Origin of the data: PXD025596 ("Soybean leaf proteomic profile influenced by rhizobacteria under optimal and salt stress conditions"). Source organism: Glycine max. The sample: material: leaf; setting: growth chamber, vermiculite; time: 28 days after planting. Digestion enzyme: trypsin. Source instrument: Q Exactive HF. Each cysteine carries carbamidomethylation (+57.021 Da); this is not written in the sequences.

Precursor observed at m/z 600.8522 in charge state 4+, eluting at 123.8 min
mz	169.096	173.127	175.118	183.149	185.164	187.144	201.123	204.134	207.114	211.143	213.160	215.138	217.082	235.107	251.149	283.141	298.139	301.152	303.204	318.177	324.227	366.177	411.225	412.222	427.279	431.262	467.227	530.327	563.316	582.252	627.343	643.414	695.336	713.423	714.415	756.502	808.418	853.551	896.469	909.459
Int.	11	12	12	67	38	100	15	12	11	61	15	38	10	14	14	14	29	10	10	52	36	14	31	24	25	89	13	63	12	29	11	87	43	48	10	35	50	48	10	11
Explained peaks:
| m/z | ion |
|---|---|
| 318.177 | y3 |
| 431.262 | y4 |
| 530.327 | y5 |
| 643.414 | y6 |
| 756.502 | y7 |
| 853.551 | y8 |
| 427.279 | y8^2 |
| 217.082 | b2 |
| 467.227 | b4 |
| 582.252 | b5 |
| 695.336 | b6 |
| 808.418 | b7 |
| 301.152 | y3-NH3 |
| 173.127 | int(LS-CO) |
| 183.149 | int(IP-CO) |
| 185.164 | int(LV-CO) |
| 201.123 | int(LS) |
| 211.143 | int(IP) |
| 213.160 | int(LV) |
| 251.149 | int(LH) |
| 324.227 | int(IPL) |
| 366.177 | int(LHD) |
| 412.222 | int(PSLGG) |
Sequence: SELHDLLSKPSLGGIPLLVLGNK
Match confidence: 0.99
Elemental formula: C109H186N28O32
Theoretical neutral mass: 2399.3788 Da
Precursor mass error: +0.4 ppm
Residues whose order the peaks leave open: S1-E2, L3-H4, S8-I15, G21-K23